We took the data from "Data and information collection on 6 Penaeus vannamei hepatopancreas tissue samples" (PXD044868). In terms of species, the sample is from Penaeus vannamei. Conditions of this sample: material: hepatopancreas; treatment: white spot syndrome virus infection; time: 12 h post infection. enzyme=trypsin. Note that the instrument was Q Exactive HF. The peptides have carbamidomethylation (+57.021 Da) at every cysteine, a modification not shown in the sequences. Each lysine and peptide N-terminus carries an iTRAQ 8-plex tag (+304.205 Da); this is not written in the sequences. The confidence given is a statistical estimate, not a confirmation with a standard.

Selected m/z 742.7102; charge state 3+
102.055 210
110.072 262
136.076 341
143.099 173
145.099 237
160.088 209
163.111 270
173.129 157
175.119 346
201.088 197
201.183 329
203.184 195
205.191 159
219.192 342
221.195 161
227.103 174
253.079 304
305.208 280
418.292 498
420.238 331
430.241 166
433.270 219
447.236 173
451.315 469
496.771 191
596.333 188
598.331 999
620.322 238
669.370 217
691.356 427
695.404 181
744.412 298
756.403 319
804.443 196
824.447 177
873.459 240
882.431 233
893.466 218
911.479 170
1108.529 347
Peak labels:
102.06 → imm. E
136.08 → imm. Y
175.12 → y1
430.24 → y4
433.27 → b1
596.33 → b2
598.33 → y6
669.37 → y7
695.40 → b3
756.40 → y8
824.45 → b4
893.47 → b5-H2O
911.48 → b5
Leading candidate: QYVESVEAEMSAPAPASR, probability 0.90
PTMs: only the fixed ones
Share of listed intensity explained: 35%
Bonds covered: 10 of 17
Protein: KASH domain-containing protein (C7M84_000350, A0A423TWS3)
Protein positions: 10498-10515
Residues the ladder does not order: V6-M10, P13-A14, P15-S17